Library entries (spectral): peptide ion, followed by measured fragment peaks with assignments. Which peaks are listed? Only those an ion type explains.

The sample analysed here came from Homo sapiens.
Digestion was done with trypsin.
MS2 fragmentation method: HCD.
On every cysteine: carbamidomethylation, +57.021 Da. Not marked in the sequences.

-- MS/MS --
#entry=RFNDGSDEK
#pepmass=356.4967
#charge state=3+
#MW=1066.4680
Ion m/z	Rel. Int.	Annotation
102.055	245	immonium E
112.087	192	immonium R-NH3
120.081	132	immonium F
129.103	880	y1-H2O
130.086	423	y1-NH3
147.113	623	y1
258.145	999	y2-H2O
258.613	80	b4-NH3^2
276.154	543	y2
276.181	176	a2
304.176	926	b2
390.224	191	a3
391.182	526	y3
418.220	701	b3
478.213	346	y4
516.223	253	b4-NH3
517.224	342	y5-H2O
533.245	388	b4
535.237	418	y5
573.235	151	b5-NH3
590.270	110	b5
Confidence: very high

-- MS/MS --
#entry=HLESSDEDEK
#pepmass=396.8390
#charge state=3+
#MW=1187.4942
Ion m/z	Rel. Int.	Annotation
102.056	386	immonium E
110.072	909	immonium H
129.103	575	y1-H2O
130.086	362	y1-NH3
147.113	516	y1
217.081	60	ES internal
223.156	286	a2
245.076	175	DE internal
251.150	999	b2
258.145	585	y2-H2O
276.155	556	y2
362.182	544	b3-H2O
380.192	255	b3
391.182	392	y3
449.214	489	b4-H2O
467.224	204	b4
502.211	274	y4-H2O
520.226	343	y4
536.247	163	b5-H2O
617.242	66	y5-H2O
635.250	423	y5
669.281	129	b6
722.278	64	y6
Confidence: very high